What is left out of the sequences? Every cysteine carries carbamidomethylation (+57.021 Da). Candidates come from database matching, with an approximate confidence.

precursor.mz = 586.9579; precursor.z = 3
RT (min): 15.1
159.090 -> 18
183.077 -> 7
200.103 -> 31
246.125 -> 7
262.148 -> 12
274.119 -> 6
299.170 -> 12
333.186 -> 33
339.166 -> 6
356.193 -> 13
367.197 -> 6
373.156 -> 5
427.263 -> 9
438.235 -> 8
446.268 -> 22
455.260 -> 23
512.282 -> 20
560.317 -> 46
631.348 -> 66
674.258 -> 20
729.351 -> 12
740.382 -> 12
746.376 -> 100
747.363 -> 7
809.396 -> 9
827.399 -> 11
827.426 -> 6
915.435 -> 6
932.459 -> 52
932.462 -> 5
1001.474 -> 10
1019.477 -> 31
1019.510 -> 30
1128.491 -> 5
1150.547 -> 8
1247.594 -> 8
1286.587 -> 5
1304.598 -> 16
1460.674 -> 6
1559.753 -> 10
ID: AQVGVGPMSWDANLASR
Probability: 0.99
Alternative assignments: none close
Elemental formula: C75H119N23O24S
Calculated mass: 1757.8519 Da
Intensity explained: 89%
Bonds covered: 14 of 16
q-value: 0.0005
Measured neutral mass: 1757.852 Da
What each peak is:
159.090 -> 18 <W immonium>
183.077 -> 7 <b2-17>
200.103 -> 31 <b2>
246.125 -> 7 <internal SW-28>
262.148 -> 12 <y2>
274.119 -> 6 <internal SW>
299.170 -> 12 <b3>
333.186 -> 33 <y3>
339.166 -> 6 <b4-17>
356.193 -> 13 <b4>
367.197 -> 6 <?>
373.156 -> 5 <internal GPMS>
427.263 -> 9 <a5>
438.235 -> 8 <b5-17>
446.268 -> 22 <y4>
455.260 -> 23 <b5>
512.282 -> 20 <b6>
560.317 -> 46 <y5>
631.348 -> 66 <y6>
674.258 -> 20 <?>
729.351 -> 12 <y7-17>
740.382 -> 12 <b8>
746.376 -> 100 <y7>
747.363 -> 7 <?>
809.396 -> 9 <b9-18>
827.399 -> 11 <b9>
827.426 -> 6 <?>
915.435 -> 6 <y8-17>
932.459 -> 52 <y8>
932.462 -> 5 <?>
1001.474 -> 10 <y9-18>
1019.477 -> 31 <y9>
1019.510 -> 30 <?>
1128.491 -> 5 <?>
1150.547 -> 8 <y10>
1247.594 -> 8 <y11>
1286.587 -> 5 <y12-18>
1304.598 -> 16 <y12>
1460.674 -> 6 <y14>
1559.753 -> 10 <y15>

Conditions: Cleavage enzyme: trypsin. What were the spectra measured on? TripleTOF 5600.